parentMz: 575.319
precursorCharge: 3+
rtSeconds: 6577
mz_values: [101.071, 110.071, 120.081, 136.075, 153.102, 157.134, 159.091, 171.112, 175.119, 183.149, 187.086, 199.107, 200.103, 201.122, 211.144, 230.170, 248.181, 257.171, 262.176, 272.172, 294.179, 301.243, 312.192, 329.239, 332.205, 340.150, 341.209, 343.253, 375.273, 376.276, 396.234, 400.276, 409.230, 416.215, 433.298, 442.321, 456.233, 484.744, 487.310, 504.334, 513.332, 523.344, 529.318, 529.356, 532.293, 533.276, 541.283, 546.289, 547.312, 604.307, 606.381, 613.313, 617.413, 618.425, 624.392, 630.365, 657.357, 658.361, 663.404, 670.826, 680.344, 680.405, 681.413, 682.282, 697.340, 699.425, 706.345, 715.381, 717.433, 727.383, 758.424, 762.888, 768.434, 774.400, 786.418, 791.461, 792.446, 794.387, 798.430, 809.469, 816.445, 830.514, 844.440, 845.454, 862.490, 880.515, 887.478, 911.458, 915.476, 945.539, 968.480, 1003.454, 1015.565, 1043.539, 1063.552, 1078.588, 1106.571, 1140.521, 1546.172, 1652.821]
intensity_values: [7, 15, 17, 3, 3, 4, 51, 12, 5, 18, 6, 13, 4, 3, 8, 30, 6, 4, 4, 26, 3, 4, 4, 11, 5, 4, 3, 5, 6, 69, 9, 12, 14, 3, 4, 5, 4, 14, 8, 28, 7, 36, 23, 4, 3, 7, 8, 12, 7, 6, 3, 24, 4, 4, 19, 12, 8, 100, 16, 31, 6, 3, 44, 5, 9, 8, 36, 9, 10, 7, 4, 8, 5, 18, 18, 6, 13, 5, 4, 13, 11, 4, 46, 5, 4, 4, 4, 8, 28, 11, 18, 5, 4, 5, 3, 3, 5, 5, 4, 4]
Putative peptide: (tmt)-VAEEWAQGTFK(tmt)
Conf.: 99%
Modifications: a TMT 6/10/11-plex tag on the N-terminus and a TMT 6/10/11-plex tag on K11
Molecular formula: C74[13C]8H124N16[15N]2O22
Theoretical neutral mass: 1722.9347 Da
Residues the ladder does not order: none
Marked peaks:
mz,ion
376.276,y1
523.344,y2
262.176,y2^2
624.392,y3
681.413,y4
341.209,y4^2
809.469,y5
880.515,y6
329.239,b1
400.276,b2
529.318,b3
658.361,b4
844.440,b5
915.476,b6
1043.539,b7
606.381,y3-H2O
663.404,y4-H2O
332.205,y4-H2O^2
791.461,y5-H2O
792.446,y5-NH3
396.234,y5-H2O^2
862.490,y6-H2O
301.243,a1
630.365,a4
816.445,a5
887.478,a6
200.103,int. AQ
101.071,imm. Q
120.081,imm. F
159.091,imm. W
230.170,intact tag

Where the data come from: Species of origin: Felis catus. Conditions of this sample: material: kidney medulla. The proteins underwent trypsin digestion. Run on Orbitrap Fusion Lumos.